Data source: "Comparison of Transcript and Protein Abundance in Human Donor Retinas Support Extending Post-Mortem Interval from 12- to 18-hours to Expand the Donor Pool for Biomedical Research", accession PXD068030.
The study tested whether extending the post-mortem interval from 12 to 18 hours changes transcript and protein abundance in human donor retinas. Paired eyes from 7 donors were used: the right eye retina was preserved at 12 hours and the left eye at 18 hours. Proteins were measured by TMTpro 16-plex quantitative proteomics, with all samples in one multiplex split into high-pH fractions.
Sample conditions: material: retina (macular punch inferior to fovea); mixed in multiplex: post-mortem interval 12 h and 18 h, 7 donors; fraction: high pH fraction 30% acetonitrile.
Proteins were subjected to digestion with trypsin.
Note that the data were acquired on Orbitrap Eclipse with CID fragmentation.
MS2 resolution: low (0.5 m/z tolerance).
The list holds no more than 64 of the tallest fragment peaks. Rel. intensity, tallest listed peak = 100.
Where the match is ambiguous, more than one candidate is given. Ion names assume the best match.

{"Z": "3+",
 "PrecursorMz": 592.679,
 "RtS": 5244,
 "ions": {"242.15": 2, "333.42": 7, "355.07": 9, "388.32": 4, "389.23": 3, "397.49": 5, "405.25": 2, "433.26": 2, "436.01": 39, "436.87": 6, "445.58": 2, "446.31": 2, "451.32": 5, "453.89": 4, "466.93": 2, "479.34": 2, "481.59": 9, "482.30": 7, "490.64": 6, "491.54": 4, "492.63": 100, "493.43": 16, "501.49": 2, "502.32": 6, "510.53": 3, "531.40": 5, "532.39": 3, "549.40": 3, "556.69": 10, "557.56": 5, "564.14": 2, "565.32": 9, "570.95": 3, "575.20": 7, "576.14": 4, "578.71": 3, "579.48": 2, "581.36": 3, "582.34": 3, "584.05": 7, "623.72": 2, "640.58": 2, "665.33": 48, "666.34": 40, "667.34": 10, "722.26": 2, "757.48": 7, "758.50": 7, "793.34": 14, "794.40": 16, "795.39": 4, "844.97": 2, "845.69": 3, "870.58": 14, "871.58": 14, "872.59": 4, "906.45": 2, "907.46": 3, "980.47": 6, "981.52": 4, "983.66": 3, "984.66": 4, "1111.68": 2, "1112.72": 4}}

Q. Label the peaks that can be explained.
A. 405.25: y3 +TER | 665.33: y5 +PY | 793.34: y6 +Q | 906.45: y7 +L | 453.89: y7 2+ | 510.53: y8 2+ +L | 531.40: b2 +[TMTpro]-LL | 757.48: b4 +PE | 870.58: b5 +L | 436.01: b5 2+ | 983.66: b6 +L | 492.63: b6 2+ | 1111.68: b7 +Q | 556.69: b7 2+

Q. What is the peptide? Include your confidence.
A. [TMTpro]-LLPELLQPYTER (0.99)

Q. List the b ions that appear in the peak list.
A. b2, b4, b5, b6 and b7.

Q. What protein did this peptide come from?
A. Bifunctional coenzyme A synthase (COASY, Q13057), residues 236 to 247.

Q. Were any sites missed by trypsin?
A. No.

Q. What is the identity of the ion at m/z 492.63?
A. The signal at m/z 492.63 corresponds to b6 2+, namely the first 6 residues (LLPELL), charge 2+.